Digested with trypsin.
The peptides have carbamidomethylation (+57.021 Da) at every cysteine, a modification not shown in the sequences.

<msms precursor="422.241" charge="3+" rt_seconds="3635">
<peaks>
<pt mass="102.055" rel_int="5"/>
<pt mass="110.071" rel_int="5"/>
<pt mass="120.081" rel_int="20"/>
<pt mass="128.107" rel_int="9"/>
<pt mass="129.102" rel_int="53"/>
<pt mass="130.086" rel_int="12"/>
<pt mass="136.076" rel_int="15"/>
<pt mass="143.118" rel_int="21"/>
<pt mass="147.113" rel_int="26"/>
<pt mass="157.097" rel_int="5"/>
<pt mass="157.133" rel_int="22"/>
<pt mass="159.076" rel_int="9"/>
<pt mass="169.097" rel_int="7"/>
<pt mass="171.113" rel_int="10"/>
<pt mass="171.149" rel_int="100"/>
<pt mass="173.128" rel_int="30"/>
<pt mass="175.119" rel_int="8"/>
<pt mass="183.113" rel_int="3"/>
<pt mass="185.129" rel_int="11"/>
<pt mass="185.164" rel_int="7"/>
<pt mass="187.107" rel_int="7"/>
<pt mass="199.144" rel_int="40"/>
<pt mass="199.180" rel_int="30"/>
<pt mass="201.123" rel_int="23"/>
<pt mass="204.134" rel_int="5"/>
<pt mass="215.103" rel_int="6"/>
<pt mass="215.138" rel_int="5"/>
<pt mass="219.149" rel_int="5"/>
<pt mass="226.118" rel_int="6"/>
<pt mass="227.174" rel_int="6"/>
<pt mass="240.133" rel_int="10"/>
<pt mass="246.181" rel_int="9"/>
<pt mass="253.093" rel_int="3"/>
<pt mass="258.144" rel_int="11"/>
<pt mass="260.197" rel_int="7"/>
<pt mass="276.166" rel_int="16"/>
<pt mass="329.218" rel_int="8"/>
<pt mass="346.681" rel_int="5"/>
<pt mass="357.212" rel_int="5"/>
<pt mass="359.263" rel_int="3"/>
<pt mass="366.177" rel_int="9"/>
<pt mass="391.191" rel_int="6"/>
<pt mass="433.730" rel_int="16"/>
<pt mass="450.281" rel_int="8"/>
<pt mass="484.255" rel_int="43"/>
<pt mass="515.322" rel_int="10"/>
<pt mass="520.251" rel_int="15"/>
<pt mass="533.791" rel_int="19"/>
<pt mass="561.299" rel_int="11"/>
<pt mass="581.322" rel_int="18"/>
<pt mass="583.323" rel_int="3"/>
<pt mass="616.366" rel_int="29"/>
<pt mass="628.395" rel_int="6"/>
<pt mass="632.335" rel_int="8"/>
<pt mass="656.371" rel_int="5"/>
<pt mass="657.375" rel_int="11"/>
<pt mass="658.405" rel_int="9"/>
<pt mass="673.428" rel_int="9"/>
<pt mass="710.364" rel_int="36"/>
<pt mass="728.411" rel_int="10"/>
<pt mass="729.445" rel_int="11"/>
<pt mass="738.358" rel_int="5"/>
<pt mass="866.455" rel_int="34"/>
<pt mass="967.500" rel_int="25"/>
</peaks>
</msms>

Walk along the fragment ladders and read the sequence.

The precursor is at m/z 422.241, its charge is 3+, and its neutral mass is 1263.701 Da.

y ladder, read from the C-terminal end, beginning with water plus a proton (19.018):
y1 147.113: +128.095 = K
y3 450.281: +303.168 = maybe F + R; order not shown
y4 581.322: +131.041 = M
y5 710.364: +129.042 = E
y 866.455: +156.091 = maybe R, or G + V; order not shown
y 967.500: +101.045 = T
From the last y ion to the whole peptide (MH+): 297.21 = a gap, not read here

That gives (297.21 Da)T(156.091 Da)EM(303.168 Da)K; these steps do not settle the rest.

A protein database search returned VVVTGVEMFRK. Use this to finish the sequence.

- VVV: calculated 297.205, observed 297.21
- GV: calculated 156.090, observed 156.091
- FR: calculated 303.170, observed 303.168
The peptide's calculated mass is 1263.701 Da.

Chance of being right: 0.99
Ions assigned: 147.113 y1, 450.281 y3, 581.322 y4, 710.364 y5, 866.455 y7, 433.730 y7²⁺, 967.500 y8, 484.255 y8²⁺, 533.791 y9²⁺, 583.323 y10²⁺, 199.144 b2, 129.102 y1-H2O, 130.086 y1-NH3, 346.681 y5-H2O²⁺, 171.149 a2, 157.097 GV internal, 159.076 TG internal, 173.128 VT-CO internal, 183.113 VT-H2O internal, 201.123 VT internal, 240.133 VTG-H2O internal, 258.144 VTG internal, 357.212 VVTG internal, 102.055 imm(E), 120.081 imm(F)